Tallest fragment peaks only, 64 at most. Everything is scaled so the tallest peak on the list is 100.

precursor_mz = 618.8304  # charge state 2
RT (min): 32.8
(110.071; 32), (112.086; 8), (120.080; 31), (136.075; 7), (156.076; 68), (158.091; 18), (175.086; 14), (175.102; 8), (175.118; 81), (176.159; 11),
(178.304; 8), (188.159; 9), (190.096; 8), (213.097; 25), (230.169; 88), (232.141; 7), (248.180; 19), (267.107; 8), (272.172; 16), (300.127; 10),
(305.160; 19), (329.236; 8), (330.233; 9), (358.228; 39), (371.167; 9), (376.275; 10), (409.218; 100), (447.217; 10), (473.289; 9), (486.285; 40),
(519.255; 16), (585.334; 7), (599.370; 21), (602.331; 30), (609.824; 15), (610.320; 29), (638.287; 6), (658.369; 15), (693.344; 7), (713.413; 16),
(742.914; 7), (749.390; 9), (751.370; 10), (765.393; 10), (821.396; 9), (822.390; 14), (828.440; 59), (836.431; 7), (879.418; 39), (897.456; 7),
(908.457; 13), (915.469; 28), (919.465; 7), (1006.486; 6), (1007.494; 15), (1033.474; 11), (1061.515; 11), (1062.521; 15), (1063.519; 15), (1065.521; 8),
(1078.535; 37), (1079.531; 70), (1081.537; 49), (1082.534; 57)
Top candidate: [+229.1629]-QQINDSFR (prob. 99%)
Chemical formula: C50[13C]4H86N15[15N]O17
Monoisotopic mass: 1235.6461 Da
Precursor mass error: +0.1 ppm
Share of listed intensity explained: 44%
Backbone bonds with an ion: 7 of 7
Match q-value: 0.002
Neutral mass: 1235.646 Da
Termini: one end was not made by the enzyme
Ions assigned:
  112.086 Imm-R-NH3
  120.080 Imm-F
  158.091 y1-NH3
  175.118 y1
  230.169 cleaved tag
  305.160 y2-NH3
  330.233 a1
  358.228 b1
  409.218 y3
  486.285 b2
  599.370 b3
  609.824 parent-H2O^2+
  610.320 parent-NH3^2+
  638.287 y5
  713.413 b4
  751.370 y6
  828.440 b5
  897.456 b6-H2O
  915.469 b6

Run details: Species listed for the study: Homo sapiens and Mus musculus. Sample details: method: TMT isobaric labelling, high pH reversed-phase fractionation, nanoLC-MS/MS DDA; fraction: fraction 7. Digestion was done with trypsin. Fragmentation: HCD.